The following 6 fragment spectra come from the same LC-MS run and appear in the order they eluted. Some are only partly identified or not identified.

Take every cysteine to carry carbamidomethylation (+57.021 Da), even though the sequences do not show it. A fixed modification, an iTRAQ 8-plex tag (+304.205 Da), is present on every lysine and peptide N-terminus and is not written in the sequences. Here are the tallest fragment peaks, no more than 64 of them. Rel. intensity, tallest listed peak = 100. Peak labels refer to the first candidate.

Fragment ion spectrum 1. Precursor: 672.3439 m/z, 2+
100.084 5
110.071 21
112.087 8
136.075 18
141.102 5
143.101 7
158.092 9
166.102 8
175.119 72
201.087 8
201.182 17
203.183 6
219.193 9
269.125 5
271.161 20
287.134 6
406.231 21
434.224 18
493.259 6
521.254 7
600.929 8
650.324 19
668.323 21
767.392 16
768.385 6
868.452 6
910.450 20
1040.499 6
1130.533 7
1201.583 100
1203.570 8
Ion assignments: no ion series assigned
Best candidate: not identified

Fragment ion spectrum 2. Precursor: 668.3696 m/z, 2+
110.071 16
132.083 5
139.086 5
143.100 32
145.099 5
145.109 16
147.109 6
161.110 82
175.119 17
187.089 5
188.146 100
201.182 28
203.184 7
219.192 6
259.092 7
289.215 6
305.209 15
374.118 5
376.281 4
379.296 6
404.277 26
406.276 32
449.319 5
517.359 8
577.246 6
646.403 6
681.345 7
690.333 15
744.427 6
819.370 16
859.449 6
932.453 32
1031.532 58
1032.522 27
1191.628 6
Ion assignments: 175.119 -> y1 +R, 577.246 -> y4 +QNC, 690.333 -> y5 +I, 819.370 -> y6 +E, 932.453 -> y7 +L, 404.277 -> b1 +V, 517.359 -> b2 +L, 646.403 -> b3 +E, 376.281 -> a1, 305.209 -> whole tag
Best candidate: VLEIQNCR
Match confidence: 80%

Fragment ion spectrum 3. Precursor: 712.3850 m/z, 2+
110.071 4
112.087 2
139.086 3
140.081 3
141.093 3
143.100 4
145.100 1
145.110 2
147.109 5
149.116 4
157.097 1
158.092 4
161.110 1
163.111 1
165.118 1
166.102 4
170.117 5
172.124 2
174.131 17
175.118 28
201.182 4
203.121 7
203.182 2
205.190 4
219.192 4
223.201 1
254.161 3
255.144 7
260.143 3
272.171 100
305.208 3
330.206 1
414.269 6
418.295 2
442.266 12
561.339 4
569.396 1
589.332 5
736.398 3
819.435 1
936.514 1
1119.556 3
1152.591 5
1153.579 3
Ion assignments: 175.118 -> y1 +R, 272.171 -> y2 +P, 442.266 -> b1 +H, 589.332 -> b2 +F, 736.398 -> b3 +F, 936.514 -> b5 +TV, 1152.591 -> b7 +TD, 158.092 -> y1-NH3, 254.161 -> y2-H2O, 255.144 -> y2-NH3, 819.435 -> b4-H2O, 414.269 -> a1, 561.339 -> a2, 110.071 -> imm(H), 112.087 -> imm(R-NH3), 305.208 -> whole tag
Best candidate: HFFTVTDPR
Match confidence: 80%

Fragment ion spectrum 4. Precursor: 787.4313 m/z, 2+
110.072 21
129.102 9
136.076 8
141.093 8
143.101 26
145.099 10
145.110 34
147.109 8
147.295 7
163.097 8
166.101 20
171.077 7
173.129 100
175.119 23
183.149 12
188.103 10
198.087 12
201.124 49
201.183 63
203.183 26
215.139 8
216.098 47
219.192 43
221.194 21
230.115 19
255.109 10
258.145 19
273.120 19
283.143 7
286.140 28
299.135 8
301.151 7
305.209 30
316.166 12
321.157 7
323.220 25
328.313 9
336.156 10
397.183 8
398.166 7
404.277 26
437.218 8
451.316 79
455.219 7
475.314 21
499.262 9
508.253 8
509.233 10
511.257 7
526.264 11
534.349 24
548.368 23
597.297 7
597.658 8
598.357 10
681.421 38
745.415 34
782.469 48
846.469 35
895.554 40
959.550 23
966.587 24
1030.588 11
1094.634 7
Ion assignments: no ion series assigned
Best candidate: unknown

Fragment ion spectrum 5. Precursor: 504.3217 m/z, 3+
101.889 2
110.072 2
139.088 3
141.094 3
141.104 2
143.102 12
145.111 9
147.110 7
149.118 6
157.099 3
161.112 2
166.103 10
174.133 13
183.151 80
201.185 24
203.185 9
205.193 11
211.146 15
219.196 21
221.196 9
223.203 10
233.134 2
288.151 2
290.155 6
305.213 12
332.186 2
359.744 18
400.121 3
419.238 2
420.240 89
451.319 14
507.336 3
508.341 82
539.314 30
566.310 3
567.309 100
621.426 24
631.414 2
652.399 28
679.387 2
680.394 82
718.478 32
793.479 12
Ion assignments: 451.319 -> y1 +K, 508.341 -> y2 +G, 621.426 -> y3 +I, 718.478 -> y4 +P, 359.744 -> y4++, 420.240 -> b1 +D, 567.309 -> b2 +F, 680.394 -> b3 +L, 793.479 -> b4 +I, 539.314 -> a2, 652.399 -> a3, 183.151 -> int. IP-CO, 211.146 -> int. IP, 305.213 -> whole tag
Best candidate: DFLIPIGK
Match confidence: 90%
Precursor mass error: +3.5 ppm; Explained intensity: 77%

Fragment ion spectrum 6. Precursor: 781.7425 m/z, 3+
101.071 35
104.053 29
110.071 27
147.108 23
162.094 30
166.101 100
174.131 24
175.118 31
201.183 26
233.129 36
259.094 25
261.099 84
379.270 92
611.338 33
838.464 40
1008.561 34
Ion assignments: no ion series assigned
Best candidate: none found

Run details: Digestion of the proteins employed trypsin. The data come from Q Exactive.